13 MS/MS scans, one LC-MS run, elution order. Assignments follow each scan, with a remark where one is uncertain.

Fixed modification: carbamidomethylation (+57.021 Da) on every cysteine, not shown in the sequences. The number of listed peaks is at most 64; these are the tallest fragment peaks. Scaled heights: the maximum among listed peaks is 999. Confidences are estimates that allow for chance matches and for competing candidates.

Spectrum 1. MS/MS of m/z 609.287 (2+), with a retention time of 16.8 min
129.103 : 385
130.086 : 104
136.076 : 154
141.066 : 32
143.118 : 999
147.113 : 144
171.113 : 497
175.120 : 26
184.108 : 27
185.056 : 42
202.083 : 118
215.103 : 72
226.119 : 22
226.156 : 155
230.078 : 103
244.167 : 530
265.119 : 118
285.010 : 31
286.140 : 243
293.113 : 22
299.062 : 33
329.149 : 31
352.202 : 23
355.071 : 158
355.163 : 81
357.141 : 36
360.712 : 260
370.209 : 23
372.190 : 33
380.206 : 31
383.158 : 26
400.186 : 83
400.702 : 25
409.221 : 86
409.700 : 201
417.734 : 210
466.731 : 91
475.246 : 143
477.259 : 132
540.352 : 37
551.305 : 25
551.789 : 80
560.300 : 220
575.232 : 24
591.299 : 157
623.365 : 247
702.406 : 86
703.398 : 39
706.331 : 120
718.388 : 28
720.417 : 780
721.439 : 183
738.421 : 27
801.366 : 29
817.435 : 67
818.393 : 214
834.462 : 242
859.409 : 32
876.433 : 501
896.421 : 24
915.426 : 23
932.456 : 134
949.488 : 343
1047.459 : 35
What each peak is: 129.103: y1-H2O+, 130.086: y1-NH3+, 143.118: a2+, 147.113: y1+, 171.113: b2+, 202.083: internal-DN-CO, 215.103: internal-VD, 226.156: y2-H2O+, 230.078: internal-DN, 244.167: y2+, 286.140: b3+, 329.149: internal-VDN, 360.712: y7-H3PO4++, 370.209: y4-H3PO4+, 372.190: a4+, 383.158: b4-NH3+, 400.186: b4+, 409.700: y7++, 417.734: y8-H3PO4++, 475.246: y9-H3PO4++, 560.300: p-H3PO4++, 575.232: internal-PPRGS[+79.9663], 623.365: y6-H3PO4+, 720.417: y7-H3PO4+, 801.366: y7-NH3+, 818.393: y7+, 834.462: y8-H3PO4+, 876.433: b9-H3PO4+, 949.488: y9-H3PO4+, 1047.459: y9+
Candidate: AVDNPPRGS[+79.9663]PK [very high]
Intensity explained: 76% | Protein match: RNA polymerase II-associated protein 3 (Rpap3, Q9D706) | Observed mass: 1216.559 Da | Order not shown by the fragments: A1-V2, P5-S9

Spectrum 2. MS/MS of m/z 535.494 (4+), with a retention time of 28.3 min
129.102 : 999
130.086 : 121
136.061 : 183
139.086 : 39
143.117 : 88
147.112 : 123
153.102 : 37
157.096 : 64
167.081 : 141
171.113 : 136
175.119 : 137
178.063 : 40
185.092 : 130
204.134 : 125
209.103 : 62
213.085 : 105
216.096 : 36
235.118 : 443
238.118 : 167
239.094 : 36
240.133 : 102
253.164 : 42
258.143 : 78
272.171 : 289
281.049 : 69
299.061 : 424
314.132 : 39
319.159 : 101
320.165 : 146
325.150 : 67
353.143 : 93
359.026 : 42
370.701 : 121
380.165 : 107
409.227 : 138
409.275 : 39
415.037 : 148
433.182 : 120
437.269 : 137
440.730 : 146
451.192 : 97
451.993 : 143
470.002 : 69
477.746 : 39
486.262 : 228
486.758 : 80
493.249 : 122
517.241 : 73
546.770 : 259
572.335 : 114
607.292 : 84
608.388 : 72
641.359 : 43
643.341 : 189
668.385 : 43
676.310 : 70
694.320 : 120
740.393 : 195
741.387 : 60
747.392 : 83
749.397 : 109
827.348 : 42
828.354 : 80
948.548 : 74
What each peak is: 175.119: y1+, 272.171: y2+, 370.701: y6++, 380.165: b5+, 409.227: y3+, 440.730: y8-H3PO4++, 493.249: b6+, 546.770: y10-H3PO4++, 607.292: b7+, 643.341: y5+, 676.310: b8-H2O+, 694.320: b8+, 740.393: y6+
Candidate: GGHGAINSPSAPDAS[+79.9663]PPHHPR [very high]
Intensity explained: 24% | Protein match: non-specific serine/threonine protein kinase (Lmtk3, A0A3B2WCD2) | Observed mass: 2137.947 Da | Order not shown by the fragments: G1-A5, P9-S15, P17-H18

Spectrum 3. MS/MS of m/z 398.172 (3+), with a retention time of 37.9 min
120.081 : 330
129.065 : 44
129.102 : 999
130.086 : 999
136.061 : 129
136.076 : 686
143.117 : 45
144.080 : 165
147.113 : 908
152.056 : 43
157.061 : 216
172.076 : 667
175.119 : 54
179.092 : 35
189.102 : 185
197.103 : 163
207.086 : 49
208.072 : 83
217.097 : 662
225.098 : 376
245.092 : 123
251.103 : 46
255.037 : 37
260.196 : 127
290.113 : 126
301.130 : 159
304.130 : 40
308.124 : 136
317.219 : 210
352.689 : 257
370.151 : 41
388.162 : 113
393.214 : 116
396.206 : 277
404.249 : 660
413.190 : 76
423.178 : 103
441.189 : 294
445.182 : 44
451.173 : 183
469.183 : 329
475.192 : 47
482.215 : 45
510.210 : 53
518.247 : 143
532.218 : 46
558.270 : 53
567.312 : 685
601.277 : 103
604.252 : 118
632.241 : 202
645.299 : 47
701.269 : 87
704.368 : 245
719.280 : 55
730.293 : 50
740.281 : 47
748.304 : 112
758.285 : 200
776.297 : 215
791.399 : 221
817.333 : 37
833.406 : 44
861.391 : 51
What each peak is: 120.081: imm. F, 129.102: y1-H2O+, 130.086: y1-NH3+, 136.076: imm. Y, 147.113: y1+, 157.061: b2-H3PO4+, 197.103: internal-SH-CO, 207.086: internal-SH-H2O, 225.098: internal-SH, 251.103: internal-YS, 255.037: b2+, 260.196: y2+, 290.113: internal-YSG-H2O, 301.130: internal-HY, 304.130: b3-H3PO4+, 308.124: internal-YSG, 317.219: y3+, 352.689: y6++, 370.151: internal-SHY-H2O, 388.162: internal-SHY, 396.206: y7++, 404.249: y4+, 445.182: internal-HYSG, 475.192: internal-SHYS, 567.312: y5+, 704.368: y6+, 791.399: y7+
Candidate: S[+79.9663]SFSHYSGLK [low]; or SS[+79.9663]FSHYSGLK [low]
Protein match: SERPINE1 mRNA-binding protein 1 (Serbp1, Q9CY58) | Observed mass: 1191.494 Da

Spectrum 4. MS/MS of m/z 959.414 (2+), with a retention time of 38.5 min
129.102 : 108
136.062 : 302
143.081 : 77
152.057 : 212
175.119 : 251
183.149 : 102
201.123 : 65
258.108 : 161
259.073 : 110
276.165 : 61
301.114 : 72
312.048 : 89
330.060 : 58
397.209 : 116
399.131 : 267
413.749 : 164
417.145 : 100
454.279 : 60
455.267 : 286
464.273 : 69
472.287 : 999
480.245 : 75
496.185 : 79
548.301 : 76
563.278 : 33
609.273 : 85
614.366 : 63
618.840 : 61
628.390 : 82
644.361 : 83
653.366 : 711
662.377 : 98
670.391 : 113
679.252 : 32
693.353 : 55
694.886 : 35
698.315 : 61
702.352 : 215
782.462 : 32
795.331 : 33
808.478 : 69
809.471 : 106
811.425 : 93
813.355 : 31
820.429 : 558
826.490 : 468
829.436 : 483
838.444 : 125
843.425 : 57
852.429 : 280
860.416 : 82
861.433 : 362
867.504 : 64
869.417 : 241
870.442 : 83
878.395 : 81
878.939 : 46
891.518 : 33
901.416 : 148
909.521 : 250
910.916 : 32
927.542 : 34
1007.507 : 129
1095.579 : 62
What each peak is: 175.119: y1+, 201.123: internal-VT, 259.073: b2-H2O+, 276.165: y2+, 397.209: internal-PLAD, 417.145: b4-H3PO4+, 454.279: y4-H2O+, 455.267: y4-NH3+, 472.287: y4+, 548.301: y10-H3PO4++, 628.390: y5+, 653.366: y12-H3PO4++, 693.353: y12-H2O++, 698.315: b7-H3PO4+, 702.352: y12++, 808.478: y7-H2O+, 809.471: y7-NH3+, 813.355: b8-H3PO4+, 826.490: y7+, 909.521: y8-H3PO4+, 1007.507: y8+, 1095.579: y10-H3PO4+
Candidate: EM[+15.9949]GT[+79.9663]PLADT[+79.9663]PTRPVTR [very high]
Intensity explained: 45% | Protein match: Dihydropyrimidinase-related protein 5 (Dpysl5, Q9EQF6) | Observed mass: 1916.813 Da | Order not shown by the fragments: E1-T4, P5-D8, P10-T11, P13-V14

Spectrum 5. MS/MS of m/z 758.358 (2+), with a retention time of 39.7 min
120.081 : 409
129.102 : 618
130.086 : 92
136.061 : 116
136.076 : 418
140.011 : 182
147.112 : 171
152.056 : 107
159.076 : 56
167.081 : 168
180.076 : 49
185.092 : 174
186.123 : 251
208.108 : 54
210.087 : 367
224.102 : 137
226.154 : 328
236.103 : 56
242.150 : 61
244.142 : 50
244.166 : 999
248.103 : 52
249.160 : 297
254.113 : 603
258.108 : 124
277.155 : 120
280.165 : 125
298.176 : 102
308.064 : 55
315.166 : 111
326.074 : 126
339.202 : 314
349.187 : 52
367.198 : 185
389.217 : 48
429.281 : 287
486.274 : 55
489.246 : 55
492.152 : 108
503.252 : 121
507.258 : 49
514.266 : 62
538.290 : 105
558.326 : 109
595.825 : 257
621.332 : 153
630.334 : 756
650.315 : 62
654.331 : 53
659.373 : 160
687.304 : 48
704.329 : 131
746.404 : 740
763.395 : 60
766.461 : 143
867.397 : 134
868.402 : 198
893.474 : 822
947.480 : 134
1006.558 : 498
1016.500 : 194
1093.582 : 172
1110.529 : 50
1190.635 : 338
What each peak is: 120.081: imm. F, 129.102: y1-H2O+, 130.086: y1-NH3+, 147.112: y1+, 159.076: b2+, 167.081: internal-PS-H2O, 185.092: internal-PS, 186.123: internal-GK, 226.154: y2-H2O+, 244.166: y2+, 280.165: internal-PSL-H2O, 298.176: internal-PSL, 308.064: b3-H2O+, 315.166: internal-EGK, 326.074: b3+, 429.281: y4+, 492.152: b5-H2O+, 538.290: y10-H2O++, 558.326: y5+, 595.825: y11++, 630.334: y12-H3PO4++, 659.373: y6+, 746.404: y7+, 893.474: y8+, 1006.558: y9+, 1093.582: y10+, 1190.635: y11+
Candidate: ASS[+79.9663]PSLFSTEGKPK [very high]
Intensity explained: 61% | Protein match: SH3 domain-containing kinase-binding protein 1 (Sh3kbp1, Q8R550) | Observed mass: 1514.701 Da | Order not shown by the fragments: A1-S2, G11-K12

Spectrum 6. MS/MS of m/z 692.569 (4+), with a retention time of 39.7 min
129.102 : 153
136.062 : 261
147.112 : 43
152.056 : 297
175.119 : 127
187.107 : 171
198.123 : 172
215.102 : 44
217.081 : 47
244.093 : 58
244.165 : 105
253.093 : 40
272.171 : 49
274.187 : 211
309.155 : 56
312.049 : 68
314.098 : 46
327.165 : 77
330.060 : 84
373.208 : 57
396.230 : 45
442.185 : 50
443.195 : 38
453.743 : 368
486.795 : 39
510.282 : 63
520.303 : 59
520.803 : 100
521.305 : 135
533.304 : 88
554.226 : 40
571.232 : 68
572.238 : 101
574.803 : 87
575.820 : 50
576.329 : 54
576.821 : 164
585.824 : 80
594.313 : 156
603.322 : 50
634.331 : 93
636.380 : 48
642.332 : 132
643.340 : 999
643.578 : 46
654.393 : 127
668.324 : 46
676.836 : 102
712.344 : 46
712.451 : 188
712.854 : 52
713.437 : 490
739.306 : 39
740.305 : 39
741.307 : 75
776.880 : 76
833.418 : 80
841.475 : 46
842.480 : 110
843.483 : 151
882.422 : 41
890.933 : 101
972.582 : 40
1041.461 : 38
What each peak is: 175.119: y1+, 396.230: b7++, 453.743: b8++, 510.282: b9++, 533.304: y5+, 574.803: b10++, 636.380: b6-H2O+, 654.393: b6+
Candidate: RPVVTTHDLEAPS[+79.9663]RANS[+79.9663]QDSLASR [moderate]; or RPVVTTHDLEAPSRANSQDS[+79.9663]LAS[+79.9663]R [very low]
Observed mass: 2766.247 Da

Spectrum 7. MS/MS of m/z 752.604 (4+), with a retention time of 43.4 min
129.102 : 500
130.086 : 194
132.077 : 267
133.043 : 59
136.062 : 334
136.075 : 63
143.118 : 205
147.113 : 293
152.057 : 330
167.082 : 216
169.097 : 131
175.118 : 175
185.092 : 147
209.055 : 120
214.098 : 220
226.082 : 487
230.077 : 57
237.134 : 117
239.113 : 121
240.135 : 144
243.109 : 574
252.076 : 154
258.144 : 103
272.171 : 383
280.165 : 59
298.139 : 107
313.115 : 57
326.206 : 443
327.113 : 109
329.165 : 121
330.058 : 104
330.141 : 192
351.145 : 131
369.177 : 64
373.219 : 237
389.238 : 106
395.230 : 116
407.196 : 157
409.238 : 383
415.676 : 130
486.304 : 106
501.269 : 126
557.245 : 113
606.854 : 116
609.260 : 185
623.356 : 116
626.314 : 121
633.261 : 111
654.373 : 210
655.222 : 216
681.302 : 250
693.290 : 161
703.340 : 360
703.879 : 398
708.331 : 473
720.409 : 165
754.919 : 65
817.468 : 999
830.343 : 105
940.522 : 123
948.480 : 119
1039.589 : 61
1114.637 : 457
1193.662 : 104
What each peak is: 133.043: imm. C(cam), 175.118: y1+, 226.082: b2-NH3+, 240.135: internal-PAA, 243.109: b2+, 298.139: internal-PAE, 313.115: b3-NH3+, 330.141: b3+, 369.177: internal-PAEA, 373.219: y3+, 395.230: internal-PSLP, 409.238: y7++, 486.304: y4+, 609.260: b6-H2O+, 623.356: y5+, 626.314: internal-PAEAEK, 720.409: y6+, 817.468: y7+, 1114.637: y10+
Candidate: NQSPAEAEKPAASTS[+79.9663]PSCPSLPPHLPTR [low]; or NQSPAEAEKPAAS[+79.9663]TSPSCPSLPPHLPTR [very low]; or NQSPAEAEKPAASTSPS[+79.9663]CPSLPPHLPTR [very low]; or NQSPAEAEKPAAST[+79.9663]SPSCPSLPPHLPTR [very low]
Observed mass: 3006.387 Da

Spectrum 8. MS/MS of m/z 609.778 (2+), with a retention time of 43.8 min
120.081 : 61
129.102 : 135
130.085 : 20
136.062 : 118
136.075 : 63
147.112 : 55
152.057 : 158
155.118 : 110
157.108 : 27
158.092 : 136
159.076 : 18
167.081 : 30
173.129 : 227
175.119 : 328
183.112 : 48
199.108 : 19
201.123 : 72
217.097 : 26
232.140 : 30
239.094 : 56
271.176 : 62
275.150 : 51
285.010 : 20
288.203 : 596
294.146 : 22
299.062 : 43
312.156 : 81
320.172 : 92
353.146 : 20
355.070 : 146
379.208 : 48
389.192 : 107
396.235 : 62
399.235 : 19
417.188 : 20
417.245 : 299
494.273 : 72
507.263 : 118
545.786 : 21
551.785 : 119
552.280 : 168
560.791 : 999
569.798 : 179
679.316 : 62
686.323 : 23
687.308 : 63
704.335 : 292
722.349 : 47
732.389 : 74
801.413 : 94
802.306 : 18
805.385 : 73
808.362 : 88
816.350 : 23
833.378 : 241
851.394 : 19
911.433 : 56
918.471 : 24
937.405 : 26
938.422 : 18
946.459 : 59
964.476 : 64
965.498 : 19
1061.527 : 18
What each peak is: 136.075: imm. Y, 157.108: y1-H2O+, 158.092: y1-NH3+, 173.129: internal-SL-CO, 175.119: y1+, 183.112: internal-SL-H2O, 201.123: internal-SL, 271.176: y2-NH3+, 288.203: y2+, 320.172: b2+, 389.192: b3-H3PO4+, 399.235: y3-H2O+, 417.188: b7-H3PO4++, 417.245: y3+, 560.791: p-H3PO4++, 704.335: b6-H3PO4+, 732.389: y6+, 801.413: y7-H3PO4+, 802.306: b6+, 833.378: b7-H3PO4+, 946.459: b8-H3PO4+, 964.476: y8-H3PO4+
Candidate: RYS[+79.9663]SLDELR [very high]
Intensity explained: 61% | Protein match: Gag protein (gag, Q7TQ39) | Observed mass: 1217.541 Da | Order not shown by the fragments: R1-Y2, S4-D6

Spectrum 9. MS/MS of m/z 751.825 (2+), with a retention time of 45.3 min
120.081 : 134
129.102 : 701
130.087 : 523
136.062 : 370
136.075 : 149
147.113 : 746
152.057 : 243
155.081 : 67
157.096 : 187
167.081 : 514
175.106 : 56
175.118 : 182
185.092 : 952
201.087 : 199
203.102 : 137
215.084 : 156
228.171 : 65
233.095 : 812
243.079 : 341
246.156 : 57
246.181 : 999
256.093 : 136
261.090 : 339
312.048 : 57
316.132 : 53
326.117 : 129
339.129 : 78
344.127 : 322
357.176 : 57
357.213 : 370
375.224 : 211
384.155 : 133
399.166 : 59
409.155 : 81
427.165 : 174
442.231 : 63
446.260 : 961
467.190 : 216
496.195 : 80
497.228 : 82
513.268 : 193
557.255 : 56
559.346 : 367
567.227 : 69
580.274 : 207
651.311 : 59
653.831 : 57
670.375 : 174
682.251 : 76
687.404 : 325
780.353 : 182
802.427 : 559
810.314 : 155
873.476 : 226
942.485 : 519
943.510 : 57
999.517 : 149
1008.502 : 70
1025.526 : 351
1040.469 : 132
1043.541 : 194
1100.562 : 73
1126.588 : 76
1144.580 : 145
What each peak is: 129.102: y1-H2O+, 130.087: y1-NH3+, 147.113: y1+, 175.106: internal-TT-CO, 185.092: internal-TT-H2O, 201.087: internal-AE, 203.102: internal-TT, 228.171: y2-H2O+, 233.095: a2+, 243.079: b2-H2O+, 246.181: y2+, 261.090: b2+, 344.127: b3-H2O+, 357.176: internal-DQI, 357.213: y3-H2O+, 375.224: y3+, 442.231: internal-QIAE, 446.260: y4+, 559.346: y5+, 670.375: y6-NH3+, 687.404: y6+, 802.427: y7+, 873.476: y8+, 942.485: y9-H3PO4+, 1040.469: y9+, 1043.541: y10-H3PO4+, 1144.580: y11-H3PO4+
Candidate: EMTTS[+79.9663]ADQIAEVK [very high]
Intensity explained: 67% | Protein match: Protein phosphatase Slingshot homolog 2 (Ssh2, Q5SW75) | Observed mass: 1501.635 Da | Order not shown by the fragments: E1-M2

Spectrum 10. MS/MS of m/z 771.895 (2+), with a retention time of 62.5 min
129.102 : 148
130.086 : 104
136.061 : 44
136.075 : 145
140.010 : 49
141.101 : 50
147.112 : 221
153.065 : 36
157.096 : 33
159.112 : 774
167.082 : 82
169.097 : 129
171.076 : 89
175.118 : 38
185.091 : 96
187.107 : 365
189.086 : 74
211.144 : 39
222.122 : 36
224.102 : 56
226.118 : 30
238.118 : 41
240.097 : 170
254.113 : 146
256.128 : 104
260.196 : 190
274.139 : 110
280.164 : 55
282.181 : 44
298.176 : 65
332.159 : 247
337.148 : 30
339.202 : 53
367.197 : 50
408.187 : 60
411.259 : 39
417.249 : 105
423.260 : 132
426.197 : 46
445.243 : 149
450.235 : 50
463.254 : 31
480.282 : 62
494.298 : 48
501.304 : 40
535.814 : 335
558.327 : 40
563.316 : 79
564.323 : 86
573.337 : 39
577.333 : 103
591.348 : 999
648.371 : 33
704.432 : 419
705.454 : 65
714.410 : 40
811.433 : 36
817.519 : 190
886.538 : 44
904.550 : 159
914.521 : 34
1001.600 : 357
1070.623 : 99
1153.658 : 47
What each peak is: 129.102: y1-H2O+, 130.086: y1-NH3+, 136.075: imm. Y, 147.112: y1+, 157.096: internal-PS-CO, 159.112: a2+, 167.082: internal-PS-H2O, 169.097: b2-H2O+, 171.076: internal-ST-H2O, 185.091: internal-PS, 187.107: b2+, 189.086: internal-ST, 211.144: internal-LP, 256.128: b3-H2O+, 260.196: y2+, 274.139: b3+, 280.164: internal-PSI-H2O, 282.181: internal-LPA, 298.176: internal-PSI, 332.159: internal-PAY, 411.259: internal-PSIL, 423.260: y3+, 445.243: internal-LPAY, 494.298: y4+, 501.304: y9++, 535.814: y10-H3PO4++, 591.348: y5+, 704.432: y6+, 817.519: y7+, 886.538: y8-H2O+, 904.550: y8+, 1001.600: y9+, 1070.623: y10-H3PO4+
Candidate: SVSTS[+79.9663]PSILPAYLK [very high]
Intensity explained: 77% | Protein match: G protein-regulated inducer of neurite outgrowth 3 (Gprin3, Q8BWS5) | Observed mass: 1541.775 Da | Order not shown by the fragments: S1-V2, T4-S5

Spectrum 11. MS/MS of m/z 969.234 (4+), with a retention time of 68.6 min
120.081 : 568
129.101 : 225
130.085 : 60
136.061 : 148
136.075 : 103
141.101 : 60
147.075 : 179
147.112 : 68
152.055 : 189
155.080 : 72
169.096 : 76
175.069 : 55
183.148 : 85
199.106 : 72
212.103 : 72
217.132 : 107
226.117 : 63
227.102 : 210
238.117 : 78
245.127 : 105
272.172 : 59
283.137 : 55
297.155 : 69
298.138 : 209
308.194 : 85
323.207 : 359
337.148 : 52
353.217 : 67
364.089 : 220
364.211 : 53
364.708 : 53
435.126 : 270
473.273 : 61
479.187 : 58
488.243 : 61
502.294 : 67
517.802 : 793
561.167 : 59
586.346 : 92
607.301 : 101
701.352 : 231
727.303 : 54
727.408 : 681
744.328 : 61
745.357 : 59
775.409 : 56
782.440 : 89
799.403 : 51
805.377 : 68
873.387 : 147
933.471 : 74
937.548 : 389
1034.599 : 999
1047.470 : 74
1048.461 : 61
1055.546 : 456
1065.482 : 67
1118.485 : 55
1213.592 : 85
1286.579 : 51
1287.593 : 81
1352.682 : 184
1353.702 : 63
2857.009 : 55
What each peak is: 120.081: imm. F, 129.101: y1-H2O+, 130.085: y1-NH3+, 147.075: internal-SS-CO, 147.112: y1+, 155.080: internal-PG, 175.069: internal-SS, 199.106: internal-PT, 217.132: internal-FP-CO, 226.117: internal-PGA, 245.127: internal-FP, 297.155: internal-PGAA, 308.194: internal-PPL, 323.207: internal-PPK, 364.211: y8++, 502.294: y5+, 517.802: y11++, 727.408: y8+, 937.548: y10+, 1034.599: y11+, 1047.470: b10-H2O+, 1048.461: b10-NH3+, 1065.482: b10+
Candidate: FTSSQTQSPTPPKPPS[+79.9663]PSFELGLSNFPPLPGAAGNLK [very low]; or FTSSQTQSPTPPKPPSPSFELGLS[+79.9663]NFPPLPGAAGNLK [very low]; or FTSSQTQSPTPPKPPSPS[+79.9663]FELGLSNFPPLPGAAGNLK [very low]
Observed mass: 3872.907 Da

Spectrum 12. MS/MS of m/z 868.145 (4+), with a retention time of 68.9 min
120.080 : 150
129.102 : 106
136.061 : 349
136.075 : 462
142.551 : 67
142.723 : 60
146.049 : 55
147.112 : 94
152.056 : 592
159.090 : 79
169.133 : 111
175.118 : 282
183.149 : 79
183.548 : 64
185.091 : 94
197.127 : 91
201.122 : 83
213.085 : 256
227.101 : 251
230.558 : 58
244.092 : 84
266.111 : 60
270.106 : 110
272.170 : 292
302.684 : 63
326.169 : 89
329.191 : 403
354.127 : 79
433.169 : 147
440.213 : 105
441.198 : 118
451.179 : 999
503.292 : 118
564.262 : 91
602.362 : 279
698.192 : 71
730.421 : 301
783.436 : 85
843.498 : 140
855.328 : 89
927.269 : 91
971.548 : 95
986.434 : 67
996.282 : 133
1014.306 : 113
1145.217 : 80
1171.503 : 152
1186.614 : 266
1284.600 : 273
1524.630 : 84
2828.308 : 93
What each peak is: 136.075: imm. Y, 175.118: y1+, 326.169: internal-PEV, 440.213: internal-PVQD, 441.198: internal-PEVD, 503.292: y4+, 602.362: y5+, 698.192: b6+, 730.421: y6+, 843.498: y7+, 927.269: b9+, 971.548: y8+, 996.282: b10-H2O+, 1014.306: b10+
Candidate: KGS[+79.9663]DDDGGDSPVQDIDTPEVDLYQLQVNTLR [high]
Intensity explained: 28% | Protein match: Histone deacetylase complex subunit SAP30 (Sap30, O88574) | Observed mass: 3468.551 Da | Order not shown by the fragments: K1-D6, G7-D9, P11-Y23, N28-L30

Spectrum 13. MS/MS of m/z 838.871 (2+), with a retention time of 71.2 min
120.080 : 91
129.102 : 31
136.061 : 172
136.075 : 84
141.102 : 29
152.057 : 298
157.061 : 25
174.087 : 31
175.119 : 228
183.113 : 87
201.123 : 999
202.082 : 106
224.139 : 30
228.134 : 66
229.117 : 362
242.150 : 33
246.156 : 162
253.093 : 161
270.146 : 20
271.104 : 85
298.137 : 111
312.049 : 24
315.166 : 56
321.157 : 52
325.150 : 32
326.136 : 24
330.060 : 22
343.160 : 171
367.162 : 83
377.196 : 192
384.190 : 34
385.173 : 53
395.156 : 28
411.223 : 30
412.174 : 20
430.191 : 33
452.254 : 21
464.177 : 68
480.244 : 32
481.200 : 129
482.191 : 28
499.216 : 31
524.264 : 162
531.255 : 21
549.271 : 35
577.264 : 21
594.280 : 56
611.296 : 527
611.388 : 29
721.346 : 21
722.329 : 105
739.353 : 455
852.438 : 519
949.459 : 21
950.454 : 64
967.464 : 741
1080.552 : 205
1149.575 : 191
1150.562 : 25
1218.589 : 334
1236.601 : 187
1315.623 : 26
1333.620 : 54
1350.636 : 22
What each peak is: 120.080: imm. F, 174.087: internal-NS-CO, 175.119: y1+, 201.123: a2+, 202.082: internal-NS, 228.134: internal-LN, 229.117: b2+, 242.150: internal-LQ, 246.156: y2+, 315.166: a3+, 325.150: b3-H2O+, 326.136: b3-NH3+, 343.160: b3+, 377.196: y3+, 430.191: b4+, 499.216: b5-H3PO4+, 524.264: y4+, 611.296: y5+, 721.346: y6-H2O+, 722.329: y6-NH3+, 739.353: y6+, 852.438: y7+, 949.459: y8-H2O+, 967.464: y8+, 1080.552: y9+, 1149.575: y10-H3PO4+, 1236.601: y11-H3PO4+, 1350.636: y12-H3PO4+
Candidate: DLNSS[+79.9663]IDLQSFMAR [high]
Intensity explained: 70% | Protein match: Ras/Rap GTPase-activating protein SynGAP (Syngap1, F6SEU4) | Observed mass: 1675.727 Da | Order not shown by the fragments: D1-L2

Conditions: Species sampled: Mus musculus. The study tests whether the Src inhibitor peptide TAT-Cx43266-283 acts against lung cancer brain metastasis, using cancer stem cells from the murine LLC lung cancer line in vitro and as intracranial implants in immunocompetent mice. Phosphoproteomics of cells or brain tumour tissue was used to find signalling pathways changed by the peptide. Lysis in 8 M urea/HEPES with phosphatase inhibitors, reduction with DTT, alkylation with iodoacetamide, immobilized trypsin digestion, AssayMAP Bravo desalting and TiO2 phosphopeptide enrichment; LC-MS/MS on a Q Exactive. The sample: extract: phosphopeptides (titanium dioxide enrichment). Digestion of the proteins employed trypsin. The instrument in this experiment was Q Exactive.